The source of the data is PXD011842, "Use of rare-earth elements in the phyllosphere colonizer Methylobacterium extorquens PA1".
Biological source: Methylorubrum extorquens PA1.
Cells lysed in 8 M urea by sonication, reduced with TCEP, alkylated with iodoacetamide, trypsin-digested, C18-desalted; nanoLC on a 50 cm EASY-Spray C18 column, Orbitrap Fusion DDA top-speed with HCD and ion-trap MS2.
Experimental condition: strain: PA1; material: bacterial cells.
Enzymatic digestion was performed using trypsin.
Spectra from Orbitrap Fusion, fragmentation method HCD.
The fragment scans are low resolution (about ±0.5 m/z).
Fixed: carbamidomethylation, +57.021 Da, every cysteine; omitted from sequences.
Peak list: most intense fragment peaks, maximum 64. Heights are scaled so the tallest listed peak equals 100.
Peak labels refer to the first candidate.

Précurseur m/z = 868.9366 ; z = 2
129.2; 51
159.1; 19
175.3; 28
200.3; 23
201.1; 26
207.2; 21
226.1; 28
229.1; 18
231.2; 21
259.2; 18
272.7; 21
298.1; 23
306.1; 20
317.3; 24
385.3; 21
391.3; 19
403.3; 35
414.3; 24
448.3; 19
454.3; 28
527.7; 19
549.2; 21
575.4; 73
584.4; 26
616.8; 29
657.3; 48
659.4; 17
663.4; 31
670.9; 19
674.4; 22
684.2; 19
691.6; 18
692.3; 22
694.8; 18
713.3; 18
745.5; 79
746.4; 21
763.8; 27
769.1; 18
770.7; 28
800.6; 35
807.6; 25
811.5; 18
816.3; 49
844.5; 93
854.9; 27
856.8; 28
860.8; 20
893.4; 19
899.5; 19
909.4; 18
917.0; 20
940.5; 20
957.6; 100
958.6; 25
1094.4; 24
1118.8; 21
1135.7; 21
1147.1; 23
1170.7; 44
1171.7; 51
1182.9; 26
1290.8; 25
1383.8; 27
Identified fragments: 175.3 [y(1)], 403.3 [y(3)], 575.4 [y(5)], 674.4 [y(6)], 745.5 [y(7)], 844.5 [y(8)], 957.6 [y(9)], 1170.7 [y(12)], 306.1 [b(3)], 893.4 [b(9)], 385.3 [y(3)-H2O], 663.4 [b(7)-H2O], 207.2 [a(2)], 746.4 [y(7) M+1], 958.6 [y(9) M+1]
Sequences that fit:
1. AYATCGGVLVAVGDVER | high, 99%
PTMs: only the fixed ones
Formula: C74H121N21O25S
Calculated mass: 1735.8563 Da
Precursor error: +1.3 ppm
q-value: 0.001
Protein match: tRNA pseudouridine synthase B (truB, A0A2N9AQS3)
Protein positions: 323-339
Protein's organism: Methylorubrum extorquens
Precursor neutral mass: 1735.859 Da
Order not shown by the fragments: A1-A3, T4-C5, G6-V8, G13-D14, V15-E16